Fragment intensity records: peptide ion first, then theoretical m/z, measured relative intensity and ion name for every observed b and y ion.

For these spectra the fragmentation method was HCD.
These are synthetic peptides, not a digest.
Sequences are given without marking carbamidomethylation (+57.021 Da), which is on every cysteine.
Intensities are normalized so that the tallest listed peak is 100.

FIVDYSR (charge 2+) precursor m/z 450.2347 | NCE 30
picco 175.119 int. 7 "y1+" | picco 261.160 int. 13 "b2+" | picco 262.151 int. 2 "y2+" | picco 425.214 int. 31 "y3+" | picco 540.241 int. 24 "y4+"
picco 639.310 int. 100 "y5+" | picco 752.394 int. 9 "y6+"

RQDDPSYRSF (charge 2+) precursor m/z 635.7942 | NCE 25
picco 166.086 int. 1 "y1+" | picco 253.118 int. 2 "y2+" | picco 400.194 int. 14 "b3+" | picco 509.739 int. 7 "b8++" | picco 515.221 int. 100 "b4+"
picco 553.255 int. 7 "b9++" | picco 699.306 int. 2 "b6+" | picco 756.367 int. 100 "y6+" | picco 862.369 int. 2 "b7+" | picco 871.394 int. 10 "y7+"
picco 1114.480 int. 3 "y9+"

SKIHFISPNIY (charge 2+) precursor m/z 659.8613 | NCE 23
picco 182.081 int. 4 "y1+" | picco 216.134 int. 2 "b2+" | picco 295.165 int. 6 "y2+" | picco 329.218 int. 1 "b3+" | picco 466.277 int. 6 "b4+"
picco 506.261 int. 8 "y4+" | picco 512.782 int. 33 "b9++" | picco 569.324 int. 100 "b10++" | picco 593.293 int. 11 "y5+" | picco 613.346 int. 3 "b5+"
picco 726.430 int. 14 "b6+" | picco 813.462 int. 7 "b7+" | picco 853.445 int. 2 "y7+" | picco 990.504 int. 1 "y8+" | picco 1024.557 int. 12 "b9+"
picco 1103.588 int. 1 "y9+" | picco 1137.641 int. 3 "b10+"

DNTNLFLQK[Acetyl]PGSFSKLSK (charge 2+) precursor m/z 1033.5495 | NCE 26
picco 147.113 int. 3 "y1+" | picco 230.077 int. 3 "b2+" | picco 234.145 int. 11 "y2+" | picco 331.125 int. 3 "b3+" | picco 347.229 int. 3 "y3+"
picco 445.168 int. 10 "b4+" | picco 475.324 int. 3 "y4+" | picco 558.252 int. 23 "b5+" | picco 562.356 int. 3 "y5+" | picco 681.393 int. 2 "y12++"
picco 705.320 int. 11 "b6+" | picco 811.469 int. 3 "y14++" | picco 818.404 int. 10 "b7+" | picco 868.491 int. 4 "y15++" | picco 919.015 int. 3 "y16++"
picco 946.463 int. 9 "b8+" | picco 950.531 int. 100 "y9+" | picco 976.036 int. 10 "y17++" | picco 1116.568 int. 16 "b9+" | picco 1120.636 int. 35 "y10+"
picco 1248.695 int. 20 "y11+" | picco 1361.779 int. 32 "y12+" | picco 1508.847 int. 30 "y13+" | picco 1832.954 int. 3 "b16+"

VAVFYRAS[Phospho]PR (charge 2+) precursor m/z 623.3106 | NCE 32
picco 171.113 int. 17 "b2+" | picco 175.119 int. 13 "y1+" | picco 270.181 int. 8 "b3+" | picco 272.172 int. 100 "y2+" | picco 417.250 int. 1 "b4+"
picco 439.170 int. 2 "y3+" | picco 538.258 int. 4 "y8++" | picco 573.776 int. 4 "y9++" | picco 580.313 int. 1 "b5+" | picco 666.308 int. 1 "y5+"
picco 736.414 int. 7 "b6+" | picco 807.451 int. 5 "b7+" | picco 829.372 int. 3 "y6+" | picco 976.440 int. 5 "y7+" | picco 1075.508 int. 2 "y8+"
picco 1146.546 int. 2 "y9+"

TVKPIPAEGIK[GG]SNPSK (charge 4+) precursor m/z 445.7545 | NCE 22
picco 147.113 int. 5 "y1+" | picco 166.102 int. 3 "y3++" | picco 201.123 int. 14 "b2+" | picco 234.145 int. 4 "y2+" | picco 258.808 int. 1 "y6+++"
picco 270.181 int. 7 "b5++" | picco 318.708 int. 22 "b6++" | picco 329.218 int. 2 "b3+" | picco 331.198 int. 24 "y3+" | picco 354.226 int. 13 "b7++"
picco 387.709 int. 15 "y6++" | picco 414.554 int. 51 "y11+++" | picco 418.747 int. 8 "b8++" | picco 426.271 int. 2 "b4+" | picco 444.251 int. 8 "y7++"
picco 445.241 int. 32 "y4+" | picco 447.258 int. 4 "b9++" | picco 472.762 int. 31 "y8++" | picco 516.291 int. 2 "b14+++" | picco 527.298 int. 16 "y14+++"
picco 532.273 int. 27 "y5+" | picco 537.283 int. 26 "y9++" | picco 539.355 int. 59 "b5+" | picco 572.801 int. 39 "y10++" | picco 621.328 int. 100 "y11++"
picco 668.385 int. 2 "b12++" | picco 707.445 int. 10 "b7+" | picco 725.407 int. 3 "b13++" | picco 726.396 int. 4 "y13++" | picco 774.410 int. 12 "y6+"
picco 893.509 int. 4 "b9+" | picco 944.516 int. 4 "y8+" | picco 1073.559 int. 2 "y9+"

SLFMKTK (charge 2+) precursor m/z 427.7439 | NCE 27
picco 147.113 int. 3 "y1+" | picco 201.123 int. 27 "b2+" | picco 248.160 int. 6 "y2+" | picco 327.686 int. 19 "y5++" | picco 348.192 int. 5 "b3+"
picco 376.255 int. 10 "y3+" | picco 384.228 int. 8 "y6++" | picco 507.296 int. 23 "y4+" | picco 654.364 int. 100 "y5+" | picco 708.375 int. 1 "b6+"
picco 767.448 int. 2 "y6+"

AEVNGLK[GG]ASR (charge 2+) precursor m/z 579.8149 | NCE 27
picco 175.119 int. 6 "y1+" | picco 201.087 int. 100 "b2+" | picco 262.151 int. 14 "y2+" | picco 300.155 int. 22 "b3+" | picco 333.188 int. 31 "y3+"
picco 373.219 int. 4 "y6++" | picco 414.198 int. 6 "b4+" | picco 430.241 int. 20 "y7++" | picco 479.775 int. 58 "y8++" | picco 544.296 int. 6 "y9++"
picco 575.326 int. 49 "y4+" | picco 584.304 int. 5 "b6+" | picco 688.410 int. 20 "y5+" | picco 745.432 int. 65 "y6+" | picco 826.442 int. 7 "b7+"
picco 859.474 int. 86 "y7+" | picco 897.479 int. 2 "b8+" | picco 958.543 int. 33 "y8+" | picco 984.511 int. 2 "b9+"